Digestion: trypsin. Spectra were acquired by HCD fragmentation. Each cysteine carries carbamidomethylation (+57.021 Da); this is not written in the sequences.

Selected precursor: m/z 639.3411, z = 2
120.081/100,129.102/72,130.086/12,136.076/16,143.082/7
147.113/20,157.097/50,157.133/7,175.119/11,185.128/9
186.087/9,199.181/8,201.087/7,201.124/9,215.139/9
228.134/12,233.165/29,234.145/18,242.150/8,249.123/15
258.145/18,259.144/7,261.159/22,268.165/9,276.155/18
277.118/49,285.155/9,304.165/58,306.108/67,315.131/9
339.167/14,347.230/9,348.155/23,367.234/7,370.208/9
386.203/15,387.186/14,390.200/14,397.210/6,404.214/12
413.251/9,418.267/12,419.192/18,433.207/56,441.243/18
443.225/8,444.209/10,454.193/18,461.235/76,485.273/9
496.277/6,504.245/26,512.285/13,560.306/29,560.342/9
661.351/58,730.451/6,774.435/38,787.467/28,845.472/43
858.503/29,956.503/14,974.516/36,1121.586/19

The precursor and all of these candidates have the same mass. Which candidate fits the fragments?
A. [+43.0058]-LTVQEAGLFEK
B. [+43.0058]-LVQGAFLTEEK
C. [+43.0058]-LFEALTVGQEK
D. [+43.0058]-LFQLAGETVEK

Selected: C, [+43.0058]-LFEALTVGQEK. Matching b and y ions: 8 for A, 6 for B, 14 for C and 6 for D.

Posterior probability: 0.99
Annotation:
- y1, 147.113
- y2, 276.155
- y3, 404.214
- y4, 461.235
- y5, 560.306
- y6, 661.351
- y7, 774.435
- y8, 845.472
- y9, 974.516
- y10, 1121.586
- b1, 157.097
- b2, 304.165
- b3, 433.207
- b4, 504.245
- y1-NH3, 130.086
- y2-H2O, 258.145
- y3-H2O, 386.203
- y3-NH3, 387.186
- y4-H2O, 443.225
- y4-NH3, 444.209
- y9-H2O, 956.503
- a1, 129.102
- internal-AL-CO, 157.133
- internal-AL, 185.128
- internal-GQ, 186.087
- internal-EA, 201.087
- internal-TV, 201.124
- internal-LT, 215.139
- internal-FE-CO, 249.123
- internal-FE, 277.118
- internal-VGQ, 285.155
- internal-GQE, 315.131
- internal-FEA, 348.155
- imm(F), 120.081